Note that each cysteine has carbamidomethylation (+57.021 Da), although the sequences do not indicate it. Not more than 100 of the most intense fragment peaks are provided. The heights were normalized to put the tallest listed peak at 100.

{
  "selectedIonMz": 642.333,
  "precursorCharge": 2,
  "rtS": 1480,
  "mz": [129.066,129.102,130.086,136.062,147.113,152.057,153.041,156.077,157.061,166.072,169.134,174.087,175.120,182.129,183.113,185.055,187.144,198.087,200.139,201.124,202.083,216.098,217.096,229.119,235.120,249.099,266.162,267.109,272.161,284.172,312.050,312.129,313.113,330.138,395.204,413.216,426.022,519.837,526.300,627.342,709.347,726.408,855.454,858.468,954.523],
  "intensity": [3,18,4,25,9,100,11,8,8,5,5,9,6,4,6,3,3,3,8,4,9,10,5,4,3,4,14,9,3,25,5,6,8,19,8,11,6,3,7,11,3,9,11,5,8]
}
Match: NSQVEVTIEHK, 0.99
Molecular formula: C54H90N16O20 | Intensity explained: 42% | Bond coverage: 9 of 10 | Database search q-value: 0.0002 | Protein's organism: Proteus mirabilis | Peptide ends: one end was not made by the enzyme | Order not fixed by the main ion series: N1-S2
Fragment matches: 129.102 y1-H2O, 130.086 y1-NH3, 147.113 y1, 174.087 a2, 185.055 b2-NH3, 202.083 b2, 266.162 y2-H2O, 284.172 y2, 312.129 b3-H2O, 313.113 b3-NH3, 330.138 b3, 395.204 y3-H2O, 413.216 y3, 526.300 y4, 627.342 y5, 726.408 y6, 855.454 y7, 954.523 y8

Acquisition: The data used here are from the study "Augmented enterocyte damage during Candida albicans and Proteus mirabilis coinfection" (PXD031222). The study covers Candida albicans and Proteus mirabilis HI4320. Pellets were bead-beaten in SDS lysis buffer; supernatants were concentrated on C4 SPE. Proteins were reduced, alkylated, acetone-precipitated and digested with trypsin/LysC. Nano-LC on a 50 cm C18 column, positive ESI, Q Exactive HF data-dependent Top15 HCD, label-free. Recorded for this sample: strain: HI4320; medium: KBM cell culture medium; treatment: none (unconditioned medium); time: 5 h. The protein sample was treated with trypsin for digestion. Spectra from Q Exactive HF.